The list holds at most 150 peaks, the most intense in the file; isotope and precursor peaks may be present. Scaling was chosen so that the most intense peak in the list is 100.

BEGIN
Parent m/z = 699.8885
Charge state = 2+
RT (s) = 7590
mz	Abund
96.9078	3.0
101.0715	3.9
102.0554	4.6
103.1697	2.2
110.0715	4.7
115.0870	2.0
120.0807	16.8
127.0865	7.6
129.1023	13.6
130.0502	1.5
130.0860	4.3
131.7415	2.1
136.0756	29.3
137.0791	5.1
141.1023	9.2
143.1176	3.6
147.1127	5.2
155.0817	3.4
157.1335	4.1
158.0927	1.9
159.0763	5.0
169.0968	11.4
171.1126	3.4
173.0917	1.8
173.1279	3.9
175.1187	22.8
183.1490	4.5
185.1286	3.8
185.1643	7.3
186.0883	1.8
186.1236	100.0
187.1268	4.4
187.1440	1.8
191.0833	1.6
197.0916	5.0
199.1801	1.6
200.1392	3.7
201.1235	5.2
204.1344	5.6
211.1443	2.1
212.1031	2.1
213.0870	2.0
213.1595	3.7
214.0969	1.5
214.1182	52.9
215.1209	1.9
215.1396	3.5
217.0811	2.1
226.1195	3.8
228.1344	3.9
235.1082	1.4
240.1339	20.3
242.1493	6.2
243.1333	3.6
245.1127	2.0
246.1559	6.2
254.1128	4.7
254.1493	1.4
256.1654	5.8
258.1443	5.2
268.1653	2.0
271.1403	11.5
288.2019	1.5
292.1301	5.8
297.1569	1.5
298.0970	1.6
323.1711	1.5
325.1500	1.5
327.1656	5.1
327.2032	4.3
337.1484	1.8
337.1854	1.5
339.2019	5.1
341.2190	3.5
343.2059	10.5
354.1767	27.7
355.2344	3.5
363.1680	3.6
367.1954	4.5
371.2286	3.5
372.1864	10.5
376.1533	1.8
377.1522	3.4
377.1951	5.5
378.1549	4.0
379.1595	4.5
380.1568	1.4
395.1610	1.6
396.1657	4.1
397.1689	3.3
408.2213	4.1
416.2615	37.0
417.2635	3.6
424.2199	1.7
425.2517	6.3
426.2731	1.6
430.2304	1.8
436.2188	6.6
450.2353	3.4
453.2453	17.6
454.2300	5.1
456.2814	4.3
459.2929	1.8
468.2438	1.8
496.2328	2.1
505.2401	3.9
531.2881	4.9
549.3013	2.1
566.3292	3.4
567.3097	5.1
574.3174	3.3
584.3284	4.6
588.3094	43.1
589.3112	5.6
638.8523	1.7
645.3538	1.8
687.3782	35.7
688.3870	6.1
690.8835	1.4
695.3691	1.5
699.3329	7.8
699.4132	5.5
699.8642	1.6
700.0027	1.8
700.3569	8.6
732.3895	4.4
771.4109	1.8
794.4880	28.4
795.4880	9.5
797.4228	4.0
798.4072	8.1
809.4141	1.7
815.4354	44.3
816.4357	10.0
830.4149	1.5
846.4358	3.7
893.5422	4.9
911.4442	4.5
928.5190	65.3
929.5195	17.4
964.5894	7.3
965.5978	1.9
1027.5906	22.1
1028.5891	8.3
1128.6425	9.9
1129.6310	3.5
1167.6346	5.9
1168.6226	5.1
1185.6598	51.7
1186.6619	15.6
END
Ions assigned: 186.1236 -> a2, 928.5190 -> y9, 214.1182 -> b2, 1185.6598 -> y12, 815.4354 -> y8, 588.3094 -> y6, 416.2615 -> y4, 687.3782 -> y7, 354.1767 -> b4-18, 175.1187 -> y1, 1027.5906 -> y10, 240.1339 -> int VGT-18, 453.2453 -> b5-18, 929.5195 -> y9 isotope, 1186.6619 -> y12 isotope, 271.1403 -> b3, 372.1864 -> b4, 816.4357 -> y8 isotope, 1128.6425 -> y11, 1028.5891 -> y10 isotope, 798.4072 -> y8-17, 185.1643 -> int VL-28, 246.1559 -> y2, 242.1493 -> int LQ, 688.3870 -> y7 isotope, 589.3112 -> y6 isotope, 201.1235 -> int TV, 258.1443 -> int VGT, 567.3097 -> b6-17, 1168.6226 -> y12-17, 454.2300 -> b5-17, 197.0916 -> b2-17, 159.0763 -> int GT, 531.2881 -> y5, 254.1128 -> b3-17, 584.3284 -> y12-18^2, 187.1268 -> a2 isotope, 408.2213 -> y8^2, 157.1335 -> int IA-28, 797.4228 -> y8-18, 101.0715 -> Imm-Q, 173.1279 -> int TV-28, 228.1344 -> int QV, 185.1286 -> int IA, 213.1595 -> int VL, 200.1392 -> int QV-28, 143.1176 -> int GI-28, 417.2635 -> y4 isotope, 371.2286 -> int GTVL, 341.2190 -> int VLQ, 566.3292 -> b6-18, 171.1126 -> int GI, 158.0927 -> y1-17, 215.1209 -> b2 isotope, 695.3691 -> b7-17, 690.8835 -> prec-18^2
Suggested sequence: NVGTVLQVGDGIAR
Confidence: secure
PTMs: none | Chemical formula: C59H103N19O20 | Calculated monoisotopic mass: 1397.7627 Da | Mass error: -0.2 ppm | Matched intensity: 66% | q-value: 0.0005 | Precursor neutral mass: 1397.762 Da | Cleavage: one end was not made by the enzyme

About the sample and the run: Proteins were proteolysed with trypsin. The instrument in this experiment was Q Exactive; ions were fragmented by HCD.